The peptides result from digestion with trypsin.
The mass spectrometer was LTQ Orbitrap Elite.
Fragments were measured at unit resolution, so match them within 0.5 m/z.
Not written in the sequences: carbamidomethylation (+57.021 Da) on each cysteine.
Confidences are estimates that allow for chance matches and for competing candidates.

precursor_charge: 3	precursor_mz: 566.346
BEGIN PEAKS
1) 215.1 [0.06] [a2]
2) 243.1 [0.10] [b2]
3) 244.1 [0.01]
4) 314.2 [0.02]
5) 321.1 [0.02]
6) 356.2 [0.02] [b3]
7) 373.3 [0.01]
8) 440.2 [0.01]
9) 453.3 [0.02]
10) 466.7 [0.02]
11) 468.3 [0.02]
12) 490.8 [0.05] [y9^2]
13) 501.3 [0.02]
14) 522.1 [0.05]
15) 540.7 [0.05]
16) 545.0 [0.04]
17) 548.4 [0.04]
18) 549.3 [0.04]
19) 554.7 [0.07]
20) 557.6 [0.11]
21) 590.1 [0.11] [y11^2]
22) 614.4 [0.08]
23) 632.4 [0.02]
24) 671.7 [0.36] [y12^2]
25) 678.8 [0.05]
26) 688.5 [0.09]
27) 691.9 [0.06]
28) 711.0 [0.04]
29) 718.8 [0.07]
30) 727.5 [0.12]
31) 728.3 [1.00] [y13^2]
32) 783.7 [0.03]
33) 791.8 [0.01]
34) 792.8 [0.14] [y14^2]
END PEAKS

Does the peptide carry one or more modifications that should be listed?
Yes, as follows: a heavy SILAC label on R12 and a SILAC label on K15.

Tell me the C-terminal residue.
Residue: lysine (K).

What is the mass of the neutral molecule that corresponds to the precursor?
Evaluating 3 × (m/z − 1.00728) gives 1696.016 Da.

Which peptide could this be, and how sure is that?
LEIYVVTAEGLR[+6.0201]PVK[+4.0251] (near certain, 99%)

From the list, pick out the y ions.
y9, y11, y12, y13 and y14.

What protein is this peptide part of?
DNA damage-binding protein 1 (DDB1, Q16531), residues 39 to 53.

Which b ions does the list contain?
b2 and b3.

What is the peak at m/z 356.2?
m/z 356.2 is due to b3, that is, the first 3 residues (LEI), charge 1+.